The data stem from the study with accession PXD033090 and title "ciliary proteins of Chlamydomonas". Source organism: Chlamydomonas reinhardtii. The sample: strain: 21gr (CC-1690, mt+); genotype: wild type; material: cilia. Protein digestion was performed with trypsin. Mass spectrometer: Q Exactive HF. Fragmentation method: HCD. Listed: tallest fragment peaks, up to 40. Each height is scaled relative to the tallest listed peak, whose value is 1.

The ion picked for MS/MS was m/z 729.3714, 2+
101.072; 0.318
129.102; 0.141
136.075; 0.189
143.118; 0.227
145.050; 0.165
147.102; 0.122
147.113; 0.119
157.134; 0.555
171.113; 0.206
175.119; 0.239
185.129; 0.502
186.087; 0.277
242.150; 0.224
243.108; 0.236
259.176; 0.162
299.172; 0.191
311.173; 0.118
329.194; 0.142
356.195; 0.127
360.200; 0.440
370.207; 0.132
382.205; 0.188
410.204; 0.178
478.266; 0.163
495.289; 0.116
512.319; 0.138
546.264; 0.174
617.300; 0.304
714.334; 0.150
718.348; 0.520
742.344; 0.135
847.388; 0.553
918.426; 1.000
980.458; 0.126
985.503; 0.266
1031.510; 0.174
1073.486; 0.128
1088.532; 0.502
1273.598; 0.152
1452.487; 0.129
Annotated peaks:
ion	m/z
y1 +R	175.119
y3 +NA	360.200
y5 +AD	546.264
y6 +A	617.300
y7 +T	718.348
y8 +E	847.388
y9 +A	918.426
y10 +L	1031.510
y11 +G	1088.532
b2 +AL	185.129
b3 +G	242.150
b4 +Q	370.207
b5-NH3	410.204
a2	157.134
LG-CO internal	143.118
LG internal	171.113
GQ internal	186.087
GQG internal	243.108
LGQ internal	299.172
LGQG internal	356.195
immonium Q	101.072
Best match: ALGQGLAETAADNAR
Conf.: confident
Other candidates: none
Matched intensity: 71%
Cleavages seen: 11 of 14
Taxon: Chlamydomonas reinhardtii
Observed mass: 1456.728 Da